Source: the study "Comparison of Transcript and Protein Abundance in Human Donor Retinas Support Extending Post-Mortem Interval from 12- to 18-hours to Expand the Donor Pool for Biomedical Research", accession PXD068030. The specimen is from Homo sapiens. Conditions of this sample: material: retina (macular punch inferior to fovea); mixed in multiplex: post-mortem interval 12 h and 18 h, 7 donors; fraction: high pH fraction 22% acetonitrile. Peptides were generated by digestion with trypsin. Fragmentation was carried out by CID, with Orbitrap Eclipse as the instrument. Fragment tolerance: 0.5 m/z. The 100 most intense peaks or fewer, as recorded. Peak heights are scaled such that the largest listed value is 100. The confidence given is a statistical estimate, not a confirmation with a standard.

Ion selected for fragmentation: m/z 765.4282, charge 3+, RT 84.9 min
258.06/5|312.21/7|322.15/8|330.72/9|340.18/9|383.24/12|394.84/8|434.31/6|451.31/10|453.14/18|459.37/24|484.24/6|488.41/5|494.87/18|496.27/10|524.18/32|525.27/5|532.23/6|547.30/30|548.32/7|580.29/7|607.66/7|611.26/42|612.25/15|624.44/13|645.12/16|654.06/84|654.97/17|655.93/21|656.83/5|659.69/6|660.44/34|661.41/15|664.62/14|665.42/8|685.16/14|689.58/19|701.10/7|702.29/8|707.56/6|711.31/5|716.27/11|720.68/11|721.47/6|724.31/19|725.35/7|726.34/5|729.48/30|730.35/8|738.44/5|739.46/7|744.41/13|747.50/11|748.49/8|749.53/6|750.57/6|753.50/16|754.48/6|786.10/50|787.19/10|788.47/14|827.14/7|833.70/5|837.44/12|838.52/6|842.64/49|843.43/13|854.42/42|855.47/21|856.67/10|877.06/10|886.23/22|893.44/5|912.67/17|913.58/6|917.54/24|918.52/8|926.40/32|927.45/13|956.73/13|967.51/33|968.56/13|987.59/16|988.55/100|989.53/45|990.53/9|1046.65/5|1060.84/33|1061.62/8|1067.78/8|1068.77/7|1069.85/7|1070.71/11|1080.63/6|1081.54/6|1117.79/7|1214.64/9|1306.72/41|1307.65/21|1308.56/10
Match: [+304.2071]-EILQEAPELITEQLAHR
Match confidence: confident
PTMs: a TMTpro tag on the N-terminus; Elemental formula: C95[13C]7H169N25[15N]2O32; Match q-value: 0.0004; Protein: Protein prune homolog 2 (PRUNE2, Q8WUY3); Residues: 151-167; Taxon: Homo sapiens; Observed mass: 2293.263 Da; Order not shown by the fragments: P7-E8
Labelled peaks: 312.21 = y2; 383.24 = y3; 434.31 = b1; 484.24 = y8^2; 496.27 = y4; 547.30 = b2; 548.32 = b2 13C; 624.44 = y5; 654.06 = y11^2; 660.44 = b3; 661.41 = b3 13C; 664.62 = b9^2; 689.58 = y12^2; 753.50 = y6; 754.48 = y6 13C; 788.47 = b4; 827.14 = b12-H2O^2; 837.44 = y7-NH3; 838.52 = y7-NH3 13C; 854.42 = y7; 855.47 = y7 13C; 917.54 = b5; 918.52 = b5 13C; 956.73 = b14^2; 967.51 = y8; 968.56 = y8 13C; 988.55 = b6; 989.53 = b6 13C; 1060.84 = b16^2; 1080.63 = y9; 1214.64 = b8; 1306.72 = y11; 1307.65 = y11 13C